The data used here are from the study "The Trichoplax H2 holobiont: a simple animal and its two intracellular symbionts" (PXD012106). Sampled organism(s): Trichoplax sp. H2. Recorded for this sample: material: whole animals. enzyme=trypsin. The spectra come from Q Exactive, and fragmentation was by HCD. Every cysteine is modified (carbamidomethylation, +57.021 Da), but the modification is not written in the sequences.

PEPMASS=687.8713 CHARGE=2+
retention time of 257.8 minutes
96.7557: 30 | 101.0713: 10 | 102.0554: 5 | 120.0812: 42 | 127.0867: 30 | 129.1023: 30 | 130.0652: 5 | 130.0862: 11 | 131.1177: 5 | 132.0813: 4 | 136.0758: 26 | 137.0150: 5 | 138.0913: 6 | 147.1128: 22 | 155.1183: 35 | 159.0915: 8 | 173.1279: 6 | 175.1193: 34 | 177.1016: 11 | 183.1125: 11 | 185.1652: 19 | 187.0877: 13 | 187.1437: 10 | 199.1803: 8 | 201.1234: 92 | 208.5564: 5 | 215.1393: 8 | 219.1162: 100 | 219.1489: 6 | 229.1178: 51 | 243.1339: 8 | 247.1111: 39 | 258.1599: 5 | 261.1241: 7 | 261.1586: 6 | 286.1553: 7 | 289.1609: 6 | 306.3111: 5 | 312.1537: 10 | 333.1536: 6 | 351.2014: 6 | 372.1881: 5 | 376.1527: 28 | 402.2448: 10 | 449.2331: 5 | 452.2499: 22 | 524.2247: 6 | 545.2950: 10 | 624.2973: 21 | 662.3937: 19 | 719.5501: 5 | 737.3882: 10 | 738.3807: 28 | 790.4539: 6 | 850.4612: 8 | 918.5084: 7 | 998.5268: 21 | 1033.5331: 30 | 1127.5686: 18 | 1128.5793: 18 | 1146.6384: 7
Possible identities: {"DIIDQQFILNR": 0.99}
Mods: none
Molecular formula: C61H99N17O19
Precursor mass error: -1.6 ppm
Backbone bonds with an ion: 8 of 10
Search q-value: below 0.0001
From protein: Very long-chain specific acyl-CoA dehydrogenase, mitochondrial (TRIADDRAFT_23854, B3RUI6)
Precursor neutral mass: 1373.728 Da
Fragment ions: 175.1193 -> y1+; 289.1609 -> y2+; 402.2448 -> y3+; 662.3937 -> y5+; 790.4539 -> y6+; 918.5084 -> y7+; 1033.5331 -> y8+; 1146.6384 -> y9+; 229.1178 -> b2+; 201.1234 -> a2+; 101.0713 -> imm Q; 120.0812 -> imm F
Probably co-isolated: M(+15.99)VEFILGDTGFK/2 at m/z 686.84, with 147.1128 -> y1+; 247.1111 -> b2+; 351.2014 -> y3+; 376.1527 -> b3+; 452.2499 -> y4+; 624.2973 -> y6+; 850.4612 -> y8+